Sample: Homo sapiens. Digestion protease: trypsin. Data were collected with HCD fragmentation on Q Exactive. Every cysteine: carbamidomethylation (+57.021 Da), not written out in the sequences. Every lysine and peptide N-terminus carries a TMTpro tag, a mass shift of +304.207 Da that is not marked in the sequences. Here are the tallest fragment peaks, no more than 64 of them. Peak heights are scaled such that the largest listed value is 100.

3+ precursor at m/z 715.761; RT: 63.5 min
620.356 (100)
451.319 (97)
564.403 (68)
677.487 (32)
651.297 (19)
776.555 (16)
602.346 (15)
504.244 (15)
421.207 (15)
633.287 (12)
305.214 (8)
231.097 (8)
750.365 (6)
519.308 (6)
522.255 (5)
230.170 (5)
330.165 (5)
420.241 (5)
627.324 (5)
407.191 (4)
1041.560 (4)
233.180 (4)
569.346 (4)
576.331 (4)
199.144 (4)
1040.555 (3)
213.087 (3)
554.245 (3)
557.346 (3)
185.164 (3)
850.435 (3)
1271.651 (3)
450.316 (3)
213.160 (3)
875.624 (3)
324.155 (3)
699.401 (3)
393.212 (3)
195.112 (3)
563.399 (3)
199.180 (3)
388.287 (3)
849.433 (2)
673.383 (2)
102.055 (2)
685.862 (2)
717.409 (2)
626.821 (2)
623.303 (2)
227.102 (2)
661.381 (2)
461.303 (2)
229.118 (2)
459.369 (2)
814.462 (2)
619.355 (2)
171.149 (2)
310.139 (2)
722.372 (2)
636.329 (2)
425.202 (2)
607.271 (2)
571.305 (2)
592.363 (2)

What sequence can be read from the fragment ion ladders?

Precursor m/z 715.761 at 3+ works out to 2144.261 Da neutral mass.

y ladder from the C-terminus, baseline water + proton = 19.018:
y1 451.319: +432.301 = K(+304.21)
y2 564.403: +113.084 = L/I
y3 677.487: +113.084 = L/I
y4 776.555: +99.068 = V
y5 875.624: +99.069 = V
Gap between the last y ion and the whole peptide (MH+): 1269.64 = unidentified residues

b ions, from the N-terminus, starting at a proton (1.007):
b1 420.241: +419.234 = D with the terminal +304.21
b2 519.308: +99.067 = V
b3 620.356: +101.048 = T
b4 717.409: +97.053 = P
b5 814.462: +97.053 = P
b7 1040.555: +226.093 = a gap that may be E + P (this step gives no order)

Between the cleavages of b 1040.555 and y 875.624, by the precursor mass: 230.10 = a gap that may be E + T, or M + V (this step gives no order)

Reading, N- to C-terminus: DVTPP<gap 226.093><gap 230.10>VVLLK (unresolved stretches are given as masses). Each L may be isoleucine.

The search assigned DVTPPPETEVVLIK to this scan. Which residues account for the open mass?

226.093 = PE (calculated 226.095)
230.10 = TE (calculated 230.090)
Its calculated mass is 2144.259 Da, and the precursor gives 2144.261.

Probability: 99%
Ion assignments:
y1: 451.319
y2: 564.403
y3: 677.487
y4: 776.555
y5: 875.624
b1: 420.241
b2: 519.308
b3: 620.356
b4: 717.409
b5: 814.462
b7: 1040.555
b3-H2O: 602.346
b4-H2O: 699.401
a3: 592.363
int VV-CO: 171.149
int VL-CO: 185.164
int PP: 195.112
int VV: 199.144
int ET-H2O: 213.087
int VL: 213.160
int PE: 227.102
int EV: 229.118
int ET: 231.097
int PPE: 324.155
int TEV: 330.165
int TPPP: 393.212
int PPPE: 421.207
int PPET: 425.202
int PPPET: 522.255
int PPETE: 554.245
int PPPETE: 651.297
imm(E): 102.055
cleaved tag: 305.214
b7 isotope: 1041.560